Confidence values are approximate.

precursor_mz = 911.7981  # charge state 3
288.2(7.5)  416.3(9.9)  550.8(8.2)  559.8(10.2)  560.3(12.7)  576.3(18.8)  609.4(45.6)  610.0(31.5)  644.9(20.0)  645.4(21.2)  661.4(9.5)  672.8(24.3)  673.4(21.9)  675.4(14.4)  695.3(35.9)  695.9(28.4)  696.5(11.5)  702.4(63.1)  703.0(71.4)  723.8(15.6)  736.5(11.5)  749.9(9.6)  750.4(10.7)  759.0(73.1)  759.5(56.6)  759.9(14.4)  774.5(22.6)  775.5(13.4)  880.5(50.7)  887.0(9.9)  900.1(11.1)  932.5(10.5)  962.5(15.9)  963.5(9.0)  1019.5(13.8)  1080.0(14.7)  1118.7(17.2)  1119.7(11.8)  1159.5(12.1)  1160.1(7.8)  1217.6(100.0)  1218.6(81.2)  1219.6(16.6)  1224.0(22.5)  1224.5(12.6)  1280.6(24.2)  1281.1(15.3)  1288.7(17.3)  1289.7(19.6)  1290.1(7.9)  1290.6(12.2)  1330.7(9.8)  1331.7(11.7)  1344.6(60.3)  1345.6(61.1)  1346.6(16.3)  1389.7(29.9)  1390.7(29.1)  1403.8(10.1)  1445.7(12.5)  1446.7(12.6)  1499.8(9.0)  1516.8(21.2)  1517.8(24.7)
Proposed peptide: (+304.21)-VWAIGTGEVATPEDAQEVC(+57.02)GAIR
Assignment confidence: 0.99
Alternatives: n/a
Modifications: a TMTpro tag on the N-terminus and carbamidomethylation on C19
Calculated mass: 2732.3764 Da
Precursor mass error: -1.4 ppm
Backbone bonds with an ion: 12 of 22
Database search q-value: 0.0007
Source protein: Triosephosphate isomerase (tpiA, A0A291Q5X7)
Position in protein: 178-200
Species: Streptomyces formicae
Measured neutral mass: 2732.372 Da
Specificity: one end was not made by the enzyme
Marked peaks:
288.2 y2
416.3 y4
559.8 y10(2+) or b8(2+)
576.3 y5
609.4 b9(2+)
661.4 b3
672.8 y12(2+)
675.4 y6
695.3 b11(2+)
723.8 y13(2+)
749.9 y14-H2O(2+)
759.0 y14(2+)
774.5 b4
775.5 b4 13C
932.5 y8
1118.7 b8
1119.7 b8 13C
1159.5 b19(2+)
1217.6 b9
1218.6 b9 13C
1224.0 b21(2+)
1280.6 b22(2+)
1288.7 b10
1344.6 y12
1345.6 y12 13C
1389.7 b11
1390.7 b11 13C
1445.7 y13
1446.7 y13 13C
1516.8 y14
1517.8 y14 13C

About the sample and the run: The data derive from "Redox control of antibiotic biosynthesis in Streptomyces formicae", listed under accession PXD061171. The sample material stems from Streptomyces formicae. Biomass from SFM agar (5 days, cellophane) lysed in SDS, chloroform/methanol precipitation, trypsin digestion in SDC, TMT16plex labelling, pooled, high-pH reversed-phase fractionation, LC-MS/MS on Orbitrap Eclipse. The sample: material: whole-cell biomass; medium: SFM agar; time: 5 days growth. Digestion protease: trypsin. Instrument used: Orbitrap Eclipse. Fragmentation used: CID. Fragments were measured at unit resolution, so match them within 0.5 m/z.